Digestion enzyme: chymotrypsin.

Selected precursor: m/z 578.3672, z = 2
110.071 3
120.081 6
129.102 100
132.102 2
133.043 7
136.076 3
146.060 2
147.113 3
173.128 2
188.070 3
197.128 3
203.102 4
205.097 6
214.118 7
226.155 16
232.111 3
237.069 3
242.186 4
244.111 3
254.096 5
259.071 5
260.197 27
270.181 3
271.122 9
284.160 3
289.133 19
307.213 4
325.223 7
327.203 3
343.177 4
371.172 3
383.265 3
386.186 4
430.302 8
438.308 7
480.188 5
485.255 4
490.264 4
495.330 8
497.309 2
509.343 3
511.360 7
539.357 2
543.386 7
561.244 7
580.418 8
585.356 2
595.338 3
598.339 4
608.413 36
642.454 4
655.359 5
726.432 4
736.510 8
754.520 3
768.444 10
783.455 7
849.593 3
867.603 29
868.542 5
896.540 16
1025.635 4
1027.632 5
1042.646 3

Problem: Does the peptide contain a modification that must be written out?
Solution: Yes. Modification list: carbamidomethylation on C2.

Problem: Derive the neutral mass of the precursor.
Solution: A neutral mass of 1154.720 Da follows from (m/z − 1.00728) × 2.

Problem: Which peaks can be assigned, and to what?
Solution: y1 +L at 132.102 | y2 +K at 260.197 | y4 +GI at 430.302 | y5 +I at 543.386 | y6 +V at 642.454 | y8 +PK at 867.603 | y9 +C[+57.0215] at 1027.632 | b2 +KC[+57.0215] at 289.133 | b3 +P at 386.186 | b6 +KVI at 726.432 | b7 +G at 783.455 | b8 +I at 896.540 | y2-H2O at 242.186 | b2-H2O at 271.122 | b5-H2O at 595.338 | a8 at 868.542 | int(VIG) at 270.181 | int(PKV) at 325.223 | int(VIGI) at 383.265 | int(PKVI) at 438.308 | int(C[+57.0215]PKV) at 485.255 | int(PKVIG) at 495.330 | int(PKVIGI) at 608.413 | imm(C(cam)) at 133.043

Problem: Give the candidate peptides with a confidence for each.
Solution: KC[+57.0215]PKVIGIKL
Match probability: 0.99
Runners-up: n/a

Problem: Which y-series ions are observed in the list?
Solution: y1, y2, y4, y5, y6, y8 and y9.